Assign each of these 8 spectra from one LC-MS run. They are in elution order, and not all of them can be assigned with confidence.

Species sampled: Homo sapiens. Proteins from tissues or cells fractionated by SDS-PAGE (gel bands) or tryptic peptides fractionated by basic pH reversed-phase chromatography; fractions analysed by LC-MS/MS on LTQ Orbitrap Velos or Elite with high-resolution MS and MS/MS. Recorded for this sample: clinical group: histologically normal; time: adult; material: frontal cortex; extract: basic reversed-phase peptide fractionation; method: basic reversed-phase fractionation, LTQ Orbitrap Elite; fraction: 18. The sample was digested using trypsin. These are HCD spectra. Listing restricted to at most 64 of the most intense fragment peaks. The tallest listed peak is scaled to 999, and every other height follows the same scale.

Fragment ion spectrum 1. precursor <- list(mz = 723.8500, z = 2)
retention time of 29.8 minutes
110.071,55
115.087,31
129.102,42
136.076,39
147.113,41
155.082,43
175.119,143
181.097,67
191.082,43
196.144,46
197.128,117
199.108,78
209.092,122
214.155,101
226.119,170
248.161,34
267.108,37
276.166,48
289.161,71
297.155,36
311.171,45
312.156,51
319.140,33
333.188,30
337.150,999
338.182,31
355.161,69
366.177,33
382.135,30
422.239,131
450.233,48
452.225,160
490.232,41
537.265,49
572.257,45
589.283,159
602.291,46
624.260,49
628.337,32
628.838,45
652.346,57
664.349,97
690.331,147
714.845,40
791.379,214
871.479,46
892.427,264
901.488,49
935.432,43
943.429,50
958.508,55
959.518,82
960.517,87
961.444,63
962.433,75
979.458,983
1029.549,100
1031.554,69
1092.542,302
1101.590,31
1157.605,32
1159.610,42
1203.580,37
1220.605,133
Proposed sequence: EPQISTTTHYNR
Estimated confidence: near certain
Intensity explained: 69%
Protein: Receptor-type tyrosine-protein phosphatase zeta (PTPRZ1, P23471)
Protein positions: 458-469
Peak labels: H immonium at 110.07; Y immonium at 136.08; y1 at 175.12; a2 at 199.11; b2-H2O at 209.09; int PQ at 226.12; y2 at 289.16; b3-H2O at 337.15; b3 at 355.16; b4-H2O at 450.23; y3 at 452.23; y8^2 at 490.23; b5-H2O at 537.27; y4-NH3 at 572.26; y4 at 589.28; y10-NH3^2 at 602.29; y5 at 690.33; p-H2O^2 at 714.85; y6 at 791.38; y7 at 892.43; y8-H2O at 961.44; y8-NH3 at 962.43; y8 at 979.46; y9 at 1092.54; y10-NH3 at 1203.58; y10 at 1220.61

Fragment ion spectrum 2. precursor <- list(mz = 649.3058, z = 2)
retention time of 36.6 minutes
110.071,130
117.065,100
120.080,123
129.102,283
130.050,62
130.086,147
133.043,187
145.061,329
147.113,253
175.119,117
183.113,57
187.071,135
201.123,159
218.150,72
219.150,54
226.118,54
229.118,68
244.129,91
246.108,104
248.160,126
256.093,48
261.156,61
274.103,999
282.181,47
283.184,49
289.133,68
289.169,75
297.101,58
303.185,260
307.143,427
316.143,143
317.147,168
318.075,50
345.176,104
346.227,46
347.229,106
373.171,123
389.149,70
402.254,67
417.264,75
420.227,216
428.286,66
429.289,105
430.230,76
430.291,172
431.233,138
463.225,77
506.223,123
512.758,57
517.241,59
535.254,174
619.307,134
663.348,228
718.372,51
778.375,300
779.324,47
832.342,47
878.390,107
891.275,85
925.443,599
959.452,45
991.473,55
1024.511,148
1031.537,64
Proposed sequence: SGEVFDKDLC[Carbamidomethyl]K
Estimated confidence: near certain
Intensity explained: 67%
Protein: Disheveled-associated activator of morphogenesis 2 (DAAM2, Q86T65)
Protein positions: 1032-1042
Peak labels: a2 at 117.07; F immonium at 120.08; y1-H2O at 129.10; y1-NH3 at 130.09; C(cam) immonium at 133.04; b2 at 145.06; y1 at 147.11; int GE at 187.07; int EV-CO at 201.12; int EV at 229.12; int DK at 244.13; a3 at 246.11; b3-H2O at 256.09; b3 at 274.10; y2-H2O at 289.13; y2 at 307.14; a4 at 345.18; b4 at 373.17; int DLC[Carbamidomethyl] at 389.15; y3 at 420.23; y7^2 at 463.23; int FDKD at 506.22; y8^2 at 512.76; y4-H2O at 517.24; y4 at 535.25; y5 at 663.35; y6 at 778.38; b8 at 878.39; y7 at 925.44; b9 at 991.47; y8 at 1024.51

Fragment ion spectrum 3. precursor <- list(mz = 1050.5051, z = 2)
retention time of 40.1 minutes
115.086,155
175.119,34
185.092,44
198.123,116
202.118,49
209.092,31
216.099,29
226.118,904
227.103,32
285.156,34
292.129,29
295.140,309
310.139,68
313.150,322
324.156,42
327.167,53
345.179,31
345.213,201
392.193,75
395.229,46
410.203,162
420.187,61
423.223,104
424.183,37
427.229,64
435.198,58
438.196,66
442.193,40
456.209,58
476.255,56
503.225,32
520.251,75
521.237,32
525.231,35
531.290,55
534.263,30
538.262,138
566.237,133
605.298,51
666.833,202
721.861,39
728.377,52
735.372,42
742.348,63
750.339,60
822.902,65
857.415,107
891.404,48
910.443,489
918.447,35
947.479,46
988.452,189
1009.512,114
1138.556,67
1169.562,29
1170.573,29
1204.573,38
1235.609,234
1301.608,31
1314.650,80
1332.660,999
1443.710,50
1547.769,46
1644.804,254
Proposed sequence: ETPQPSQPPEVPAHEMPTK
Estimated confidence: near certain
Intensity explained: 77%
Protein: Centrosomal protein of 170 kDa protein B (CEP170B, Q9Y4F5)
Protein positions: 232-250
Peak labels: int PS at 185.09; int PQ-CO at 198.12; int PE-H2O at 209.09; int SQ at 216.10; int PQ at 226.12; int PE at 227.10; int QPS-H2O at 295.14; b3-H2O at 310.14; int QPS at 313.15; int PPE at 324.16; int TPQ at 327.17; y3 at 345.21; int PQPS at 410.20; int PPEV at 423.22; int PAHE at 435.20; b4-H2O at 438.20; b4 at 456.21; y4 at 476.26; int PQPSQ at 538.26; int PAHEM at 566.24; y5 at 605.30; y12^2 at 666.83; y13-H2O^2 at 721.86; y6 at 742.35; b7-H2O at 750.34; y15^2 at 822.90; y8 at 910.44; y9 at 1009.51; y10 at 1138.56; y11 at 1235.61; y12-H2O at 1314.65; y12 at 1332.66; y15 at 1644.80

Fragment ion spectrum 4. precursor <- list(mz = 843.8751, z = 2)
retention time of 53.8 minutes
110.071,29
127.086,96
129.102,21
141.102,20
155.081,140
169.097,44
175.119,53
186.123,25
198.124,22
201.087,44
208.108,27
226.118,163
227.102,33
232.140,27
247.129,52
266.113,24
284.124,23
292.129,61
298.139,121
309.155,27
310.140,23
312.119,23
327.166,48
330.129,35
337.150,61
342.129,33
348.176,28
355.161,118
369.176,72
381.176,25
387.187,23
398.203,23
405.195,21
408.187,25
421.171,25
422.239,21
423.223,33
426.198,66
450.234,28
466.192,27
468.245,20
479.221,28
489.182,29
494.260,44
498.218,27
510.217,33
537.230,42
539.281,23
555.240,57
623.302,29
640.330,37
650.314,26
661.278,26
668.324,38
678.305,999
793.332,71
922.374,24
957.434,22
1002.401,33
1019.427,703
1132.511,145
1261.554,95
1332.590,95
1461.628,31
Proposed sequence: GPAEAELPEDPSMMGR
Estimated confidence: near certain
Intensity explained: 84%
Protein: Potassium voltage-gated channel subfamily KQT member 2 (KCNQ2, O43526)
Protein positions: 607-622
Peak labels: a2 at 127.09; int PA-CO at 141.10; b2 at 155.08; int PA at 169.10; y1 at 175.12; a3 at 198.12; int AE at 201.09; b3-H2O at 208.11; b3 at 226.12; int PE at 227.10; y2 at 232.14; int PAE at 298.14; int EAE-H2O at 312.12; a4 at 327.17; int EAE at 330.13; b4-H2O at 337.15; int PED at 342.13; b4 at 355.16; int PAEA at 369.18; a5 at 398.20; b5-H2O at 408.19; b5 at 426.20; int PAEAE at 498.22; y9^2 at 510.22; b6-H2O at 537.23; b6 at 555.24; a7 at 640.33; b7-H2O at 650.31; y6-NH3 at 661.28; b7 at 668.32; y6 at 678.31; y7 at 793.33; y8 at 922.37; y9-NH3 at 1002.40; y9 at 1019.43; y10 at 1132.51; y11 at 1261.55; y12 at 1332.59; y13 at 1461.63

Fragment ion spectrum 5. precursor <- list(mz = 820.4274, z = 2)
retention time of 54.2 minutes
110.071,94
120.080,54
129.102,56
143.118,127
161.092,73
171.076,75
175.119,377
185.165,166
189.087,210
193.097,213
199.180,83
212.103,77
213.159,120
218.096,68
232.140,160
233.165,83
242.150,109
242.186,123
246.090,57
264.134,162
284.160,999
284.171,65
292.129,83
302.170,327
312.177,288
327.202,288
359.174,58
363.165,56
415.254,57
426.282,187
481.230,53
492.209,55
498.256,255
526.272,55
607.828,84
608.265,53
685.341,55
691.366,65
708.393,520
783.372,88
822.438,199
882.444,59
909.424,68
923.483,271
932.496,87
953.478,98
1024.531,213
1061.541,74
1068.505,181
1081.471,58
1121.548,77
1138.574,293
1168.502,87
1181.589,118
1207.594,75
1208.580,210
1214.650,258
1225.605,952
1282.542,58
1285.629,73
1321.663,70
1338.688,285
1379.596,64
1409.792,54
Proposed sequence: STIISNTTNPIWHR
Estimated confidence: near certain
Intensity explained: 60%
Protein: E3 ubiquitin-protein ligase HECW2 (HECW2, Q9P2P5)
Protein positions: 233-246
Peak labels: H immonium at 110.07; a2 at 161.09; b2-H2O at 171.08; y1 at 175.12; b2 at 189.09; int NP at 212.10; b3-H2O at 284.16; b3 at 302.17; y2 at 312.18; b4 at 415.25; y3-NH3 at 481.23; y3 at 498.26; y5-NH3 at 691.37; y5 at 708.39; y6 at 822.44; y7 at 923.48; y8 at 1024.53; y9-NH3 at 1121.55; y9 at 1138.57; y10-H2O at 1207.59; y10-NH3 at 1208.58; y10 at 1225.61; y11-NH3 at 1321.66; y11 at 1338.69

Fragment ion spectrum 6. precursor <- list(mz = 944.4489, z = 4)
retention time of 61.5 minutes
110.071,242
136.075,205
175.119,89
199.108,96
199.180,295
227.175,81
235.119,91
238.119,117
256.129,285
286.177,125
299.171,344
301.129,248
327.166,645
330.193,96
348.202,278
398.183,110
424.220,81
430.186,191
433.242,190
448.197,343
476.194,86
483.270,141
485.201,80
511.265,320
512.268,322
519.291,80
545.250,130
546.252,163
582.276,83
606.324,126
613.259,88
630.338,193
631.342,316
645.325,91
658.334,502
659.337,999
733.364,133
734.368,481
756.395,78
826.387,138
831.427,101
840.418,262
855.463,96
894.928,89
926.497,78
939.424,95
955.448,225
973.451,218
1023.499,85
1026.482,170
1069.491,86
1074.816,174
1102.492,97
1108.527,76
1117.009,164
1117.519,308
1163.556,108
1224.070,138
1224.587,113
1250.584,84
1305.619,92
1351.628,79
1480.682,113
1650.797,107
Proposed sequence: LIPTGAPGSNEQYN[Deamidated]VGMVGTHGLETSHADSFSGSISR
Estimated confidence: likely
Other candidates: LIPTGAPGSNEQYNVGMVGTHGLETSHADSFSGSISR via the M+1 peak (long shot)
Either deamidation, or the instrument picked a heavier isotope.
Protein: TRAF2 and NCK-interacting protein kinase (TNIK, Q9UKE5)
Protein positions: 863-899
Peak labels, assuming the first: H immonium at 110.07; Y immonium at 136.08; y1 at 175.12; a2 at 199.18; b2 at 227.18; int PTG-H2O at 238.12; int PTG at 256.13; int PTGA at 327.17; int PTGAP at 424.22; int PGSNE at 485.20; y5 at 519.29; y11^2 at 582.28; y6 at 606.32; int PGSNEQ at 613.26; y8 at 840.42; y9 at 955.45; y19^2 at 973.45; y10 at 1026.48; y31^3 at 1074.82; y22-NH3^2 at 1108.53; y22^2 at 1117.01; y33^3 at 1117.52; y11 at 1163.56; y24^2 at 1224.07; y12 at 1250.58; y25^2 at 1305.62; y13 at 1351.63; y14 at 1480.68; y16 at 1650.80

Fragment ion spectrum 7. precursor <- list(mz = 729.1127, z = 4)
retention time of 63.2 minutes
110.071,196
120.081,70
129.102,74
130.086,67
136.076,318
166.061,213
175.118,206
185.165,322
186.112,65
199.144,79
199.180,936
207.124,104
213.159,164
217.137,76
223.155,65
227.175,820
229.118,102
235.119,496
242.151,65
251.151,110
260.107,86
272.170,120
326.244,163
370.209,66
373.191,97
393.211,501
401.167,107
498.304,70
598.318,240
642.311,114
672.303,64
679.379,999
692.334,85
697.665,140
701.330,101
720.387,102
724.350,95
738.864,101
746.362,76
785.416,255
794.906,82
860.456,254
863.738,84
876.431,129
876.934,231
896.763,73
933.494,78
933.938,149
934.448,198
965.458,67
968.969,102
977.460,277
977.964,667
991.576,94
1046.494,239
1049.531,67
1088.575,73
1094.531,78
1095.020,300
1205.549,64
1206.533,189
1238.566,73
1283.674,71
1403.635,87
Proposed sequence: LLVLDGDPHSDYINANYIDGYHRPR
Estimated confidence: very likely
Intensity explained: 39%
Protein: Receptor-type tyrosine-protein phosphatase T (PTPRT, O14522)
Protein positions: 931-955
Peak labels: H immonium at 110.07; Y immonium at 136.08; y1 at 175.12; a2 at 199.18; b2 at 227.18; y2 at 272.17; b3 at 326.24; y6^2 at 393.21; int LDGD at 401.17; y17^3 at 697.67; y6 at 785.42; y13^2 at 794.91; y14^2 at 876.43; y14^2 M+1 at 876.93; y15^2 at 933.94; y16^2 at 977.46

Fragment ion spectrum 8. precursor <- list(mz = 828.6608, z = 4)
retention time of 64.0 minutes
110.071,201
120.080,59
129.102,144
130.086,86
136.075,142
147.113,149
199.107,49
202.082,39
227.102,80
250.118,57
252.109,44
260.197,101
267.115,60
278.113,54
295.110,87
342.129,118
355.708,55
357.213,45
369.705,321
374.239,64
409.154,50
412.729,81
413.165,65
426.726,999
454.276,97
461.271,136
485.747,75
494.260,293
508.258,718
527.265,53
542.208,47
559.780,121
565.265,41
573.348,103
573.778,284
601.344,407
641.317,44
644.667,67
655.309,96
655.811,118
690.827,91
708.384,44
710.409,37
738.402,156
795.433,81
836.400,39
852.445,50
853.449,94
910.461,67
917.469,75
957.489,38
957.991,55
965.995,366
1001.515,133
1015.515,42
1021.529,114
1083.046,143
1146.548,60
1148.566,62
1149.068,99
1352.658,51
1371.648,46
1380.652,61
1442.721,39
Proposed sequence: RTPVFHNYMYAPEDAEVLRPYSNVSNLK via the M+1 peak
Estimated confidence: very likely
Intensity explained: 87%
Protein: Myotubularin-related protein 5 (SBF1, O95248)
Protein positions: 1564-1591
Peak labels: H immonium at 110.07; F immonium at 120.08; y1-H2O at 129.10; y1-NH3 at 130.09; Y immonium at 136.08; y1 at 147.11; int TP at 199.11; int SN at 202.08; int PE at 227.10; int NY-CO at 250.12; int HN at 252.11; y2 at 260.20; int YM-CO at 267.12; int NY at 278.11; int YM at 295.11; int PED at 342.13; y3-NH3 at 357.21; b6^2 at 369.71; y3 at 374.24; int NYM at 409.15; int APED at 413.17; b7^2 at 426.73; b4 at 454.28; y4 at 461.27; b8^2 at 508.26; int PEDAE at 542.21; b9-NH3^2 at 565.27; a5 at 573.35; b9^2 at 573.78; b5 at 601.34; b10^2 at 655.31; b10^2 M+1 at 655.81; b11^2 at 690.83; a6 at 710.41; b6 at 738.40; y14^2 at 795.43; b7 at 852.45; b7 M+1 at 853.45; y16^2 at 917.47; y17-NH3^2 at 957.49; y17-NH3^2 M+1 at 957.99; y17^2 at 966.00; y18^2 at 1001.52; b8 at 1015.52; y9 at 1021.53; y19^2 at 1083.05; b9 at 1146.55; y20^2 at 1148.57; y20^2 M+1 at 1149.07; a11 at 1352.66; b11 at 1380.65